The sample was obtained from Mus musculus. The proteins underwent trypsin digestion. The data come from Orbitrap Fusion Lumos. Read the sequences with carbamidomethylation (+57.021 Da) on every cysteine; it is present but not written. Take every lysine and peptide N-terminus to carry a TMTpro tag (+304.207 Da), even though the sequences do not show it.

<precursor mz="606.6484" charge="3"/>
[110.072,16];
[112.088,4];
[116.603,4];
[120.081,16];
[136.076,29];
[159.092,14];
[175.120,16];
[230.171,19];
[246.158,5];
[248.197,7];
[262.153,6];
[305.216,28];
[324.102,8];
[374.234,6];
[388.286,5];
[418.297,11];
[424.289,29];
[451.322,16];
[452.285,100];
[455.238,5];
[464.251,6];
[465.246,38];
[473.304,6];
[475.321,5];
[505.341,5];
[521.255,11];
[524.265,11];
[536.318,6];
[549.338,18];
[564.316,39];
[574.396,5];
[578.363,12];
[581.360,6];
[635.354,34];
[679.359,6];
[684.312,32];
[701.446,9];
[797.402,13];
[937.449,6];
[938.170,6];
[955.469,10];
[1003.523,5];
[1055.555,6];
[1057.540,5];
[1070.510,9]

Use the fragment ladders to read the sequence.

For precursor m/z 606.6484 and charge 3+: neutral mass 1816.923 Da.

Series: y; read from: C-terminus; start: water plus a proton (19.018):
y1 175.120: +156.102 = R
y2 262.153: +87.033 = S
y4 521.255: +259.102 = possibly C(+57.02) + V, or M + Q
y5 684.312: +163.057 = Y
y6 797.402: +113.090 = L/I
y8 955.469: +158.067 = possibly A + S, or G + T
y9 1070.510: +115.041 = D
Gap between the last y ion and the whole peptide (MH+): 747.42 = an unassigned stretch

b series, read from the N-terminus, beginning at a proton (1.007):
b1 465.246: +464.239 = C(+57.02) with the terminal +304.21
b2 564.316: +99.070 = V
b3 635.354: +71.038 = A

Between the cleavages of b 635.354 and y 1070.510, by the precursor mass: 113.07 = L/I

What the steps support is CVALD<158.067>LY<259.102>SR; they leave the rest open. L stands for leucine or isoleucine, which have the same mass.

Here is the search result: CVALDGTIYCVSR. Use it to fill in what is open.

- GT: calculated 158.069, observed 158.067
- C(cam)V: calculated 259.099, observed 259.102
The whole peptide comes to 1816.914 Da, against 1816.923 measured.

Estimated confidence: secure, 99%
Interpreted peaks: 564.316 b(2) | 465.246 b(1) | 635.354 b(3) | 684.312 y(5) | 136.076 imm Y | 305.216 tag ion | 175.120 y(1) | 797.402 y(6) | 521.255 y(4) | 955.469 y(8) | 1070.510 y(9) | 536.318 a(2) | 937.449 y(8)-H2O | 262.153 y(2) | 1003.523 b(7)-H2O | 112.088 imm R-NH3